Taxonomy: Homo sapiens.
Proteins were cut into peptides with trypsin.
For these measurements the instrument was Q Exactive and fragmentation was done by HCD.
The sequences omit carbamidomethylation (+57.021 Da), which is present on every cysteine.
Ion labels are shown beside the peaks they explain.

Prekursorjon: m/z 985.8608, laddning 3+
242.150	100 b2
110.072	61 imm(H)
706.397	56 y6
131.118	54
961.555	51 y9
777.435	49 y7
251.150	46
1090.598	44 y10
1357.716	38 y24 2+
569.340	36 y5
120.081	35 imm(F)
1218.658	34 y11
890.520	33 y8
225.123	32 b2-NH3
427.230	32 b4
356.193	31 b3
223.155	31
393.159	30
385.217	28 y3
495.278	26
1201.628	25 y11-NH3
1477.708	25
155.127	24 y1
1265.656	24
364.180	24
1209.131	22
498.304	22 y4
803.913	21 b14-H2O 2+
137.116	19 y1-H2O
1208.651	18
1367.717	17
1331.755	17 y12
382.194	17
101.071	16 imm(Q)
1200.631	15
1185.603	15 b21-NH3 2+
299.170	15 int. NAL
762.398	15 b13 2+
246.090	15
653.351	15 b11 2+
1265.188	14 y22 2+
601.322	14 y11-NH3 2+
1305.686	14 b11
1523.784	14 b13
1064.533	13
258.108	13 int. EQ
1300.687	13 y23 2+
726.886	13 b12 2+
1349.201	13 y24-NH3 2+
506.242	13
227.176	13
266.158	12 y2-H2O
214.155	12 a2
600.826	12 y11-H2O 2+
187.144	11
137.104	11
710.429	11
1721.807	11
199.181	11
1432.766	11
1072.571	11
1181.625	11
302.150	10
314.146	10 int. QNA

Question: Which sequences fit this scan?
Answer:
1. LQNALNEQR(+10)VEFATLQEALAHALTEK(+8)	99%